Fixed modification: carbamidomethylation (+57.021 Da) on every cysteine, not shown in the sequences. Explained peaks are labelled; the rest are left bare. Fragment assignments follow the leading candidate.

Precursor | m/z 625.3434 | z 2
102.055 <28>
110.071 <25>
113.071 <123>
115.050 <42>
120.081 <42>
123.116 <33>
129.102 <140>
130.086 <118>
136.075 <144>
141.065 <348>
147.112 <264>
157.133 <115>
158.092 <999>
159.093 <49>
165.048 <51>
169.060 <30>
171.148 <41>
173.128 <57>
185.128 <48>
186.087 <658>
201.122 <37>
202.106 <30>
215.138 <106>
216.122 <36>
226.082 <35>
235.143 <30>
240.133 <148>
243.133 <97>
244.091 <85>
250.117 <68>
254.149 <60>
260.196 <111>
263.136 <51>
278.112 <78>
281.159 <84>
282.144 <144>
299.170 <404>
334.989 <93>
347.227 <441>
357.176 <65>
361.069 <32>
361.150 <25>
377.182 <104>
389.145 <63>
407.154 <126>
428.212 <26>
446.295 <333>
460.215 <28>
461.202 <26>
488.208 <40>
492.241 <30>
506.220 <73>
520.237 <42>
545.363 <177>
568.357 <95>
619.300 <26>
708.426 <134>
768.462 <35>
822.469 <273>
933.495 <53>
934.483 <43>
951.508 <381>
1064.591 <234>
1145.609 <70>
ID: not identified
Precursor neutral mass: 1248.672 Da

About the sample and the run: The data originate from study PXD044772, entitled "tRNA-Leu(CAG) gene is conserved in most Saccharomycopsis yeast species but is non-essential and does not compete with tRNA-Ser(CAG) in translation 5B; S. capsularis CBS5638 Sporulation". Sampled organism(s): Saccharomycopsis capsularis. Recorded for this sample: strain: CBS5638; material: cells; treatment: sporulation; time: 24 days; medium: YM agar. Cleavage enzyme: trypsin. The instrument was Q Exactive. Where isotope peaks gave a fragment's charge, it was converted to its singly charged m/z.